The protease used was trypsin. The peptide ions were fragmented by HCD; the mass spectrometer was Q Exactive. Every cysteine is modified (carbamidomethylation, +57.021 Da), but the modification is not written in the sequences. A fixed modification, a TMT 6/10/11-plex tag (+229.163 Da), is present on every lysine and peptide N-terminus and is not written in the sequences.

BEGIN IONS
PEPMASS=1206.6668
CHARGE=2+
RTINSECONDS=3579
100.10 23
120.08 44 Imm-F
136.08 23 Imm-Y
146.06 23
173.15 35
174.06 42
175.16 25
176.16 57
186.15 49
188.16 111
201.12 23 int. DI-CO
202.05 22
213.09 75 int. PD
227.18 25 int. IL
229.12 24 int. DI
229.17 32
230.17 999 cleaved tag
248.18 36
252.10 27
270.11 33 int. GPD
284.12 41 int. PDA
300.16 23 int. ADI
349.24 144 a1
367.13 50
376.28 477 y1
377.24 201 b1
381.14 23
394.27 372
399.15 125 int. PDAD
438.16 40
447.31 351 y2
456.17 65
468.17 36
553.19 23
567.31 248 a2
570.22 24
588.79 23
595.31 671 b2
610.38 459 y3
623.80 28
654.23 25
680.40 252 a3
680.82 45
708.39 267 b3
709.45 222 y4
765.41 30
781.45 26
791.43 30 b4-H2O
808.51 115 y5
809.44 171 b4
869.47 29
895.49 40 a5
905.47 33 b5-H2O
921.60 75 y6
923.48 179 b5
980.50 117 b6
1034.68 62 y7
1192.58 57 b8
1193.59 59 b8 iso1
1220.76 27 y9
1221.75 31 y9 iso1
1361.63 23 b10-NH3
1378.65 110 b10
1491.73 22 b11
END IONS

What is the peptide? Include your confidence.
1. FW[+31.9898]ITNGPDADILVVYAK, probability 0.90